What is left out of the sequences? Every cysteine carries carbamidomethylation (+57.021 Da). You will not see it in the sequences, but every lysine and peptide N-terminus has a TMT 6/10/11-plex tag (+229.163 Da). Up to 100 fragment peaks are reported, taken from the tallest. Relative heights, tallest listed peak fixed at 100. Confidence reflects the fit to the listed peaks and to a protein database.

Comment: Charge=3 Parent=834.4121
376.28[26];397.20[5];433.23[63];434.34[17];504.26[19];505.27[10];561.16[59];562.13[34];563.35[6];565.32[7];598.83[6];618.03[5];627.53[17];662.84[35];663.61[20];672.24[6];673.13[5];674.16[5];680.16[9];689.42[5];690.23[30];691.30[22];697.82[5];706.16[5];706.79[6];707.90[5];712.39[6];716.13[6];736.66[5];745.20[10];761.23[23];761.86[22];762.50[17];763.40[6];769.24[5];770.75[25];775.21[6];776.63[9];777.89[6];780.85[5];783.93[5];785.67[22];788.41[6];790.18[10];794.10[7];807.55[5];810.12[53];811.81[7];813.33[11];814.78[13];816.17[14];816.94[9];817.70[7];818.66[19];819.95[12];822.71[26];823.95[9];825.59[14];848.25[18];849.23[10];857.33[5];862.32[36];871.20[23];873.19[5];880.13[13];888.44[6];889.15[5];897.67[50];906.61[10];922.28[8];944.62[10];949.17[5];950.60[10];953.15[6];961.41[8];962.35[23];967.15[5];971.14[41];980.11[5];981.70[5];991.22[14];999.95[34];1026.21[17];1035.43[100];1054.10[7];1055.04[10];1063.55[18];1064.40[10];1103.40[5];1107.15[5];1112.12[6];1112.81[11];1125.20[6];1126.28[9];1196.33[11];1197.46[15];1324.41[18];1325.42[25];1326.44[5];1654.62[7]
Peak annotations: y1 376.28, y2 433.23, y3 504.26, y4 561.16, y5 690.23, y6 761.23, y7 848.25, y8 961.41, b1 397.20, b3 565.32, b4 680.16, b10 1196.33, b11^2+ 627.53, b12 1324.41, b12^2+ 662.84, b13^2+ 706.16, b14^2+ 770.75, b16^2+ 871.20, b17^2+ 906.61, b18^2+ 971.14, b20^2+ 1035.43, b21^2+ 1063.55, y5-18 672.24, b14-18^2+ 761.86, b17-98^2+ 857.33, b17-18^2+ 897.67, b19-98^2+ 950.60, b6-18 or b16-18^2+ 862.32, y2 iso1 434.34, y7 iso1 849.23
Sequence: S[+79.9663]PADSLSSAAGASELSAEGAGK
Match probability: 90%
Theoretical neutral mass: 2500.2100 Da
Error: +1.8 ppm
Matched intensity: 49%
Bond coverage: 15 of 21
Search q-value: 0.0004
Protein: Interferon regulatory factor 2-binding protein 2 (Irf2bp2, E9Q1P8)
Position in protein: 250-271
Precursor neutral mass: 2500.214 Da
Order not fixed by the main ion series: P2-A3, S5-A10

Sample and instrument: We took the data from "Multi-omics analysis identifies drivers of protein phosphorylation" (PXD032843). The sample was sourced from Mus musculus. Conditions of this sample: strain: Collaborative Cross strains (mixed in multiplex); material: liver; treatment: fasted 6 hours; extract: Fe-NTA phosphopeptide enrichment; multiplexed samples: male and female mice of 58 Collaborative Cross strains plus pooled reference. Protein digestion was performed with trypsin. The data were collected using CID fragmentation. Fragment tolerance: 0.5 m/z.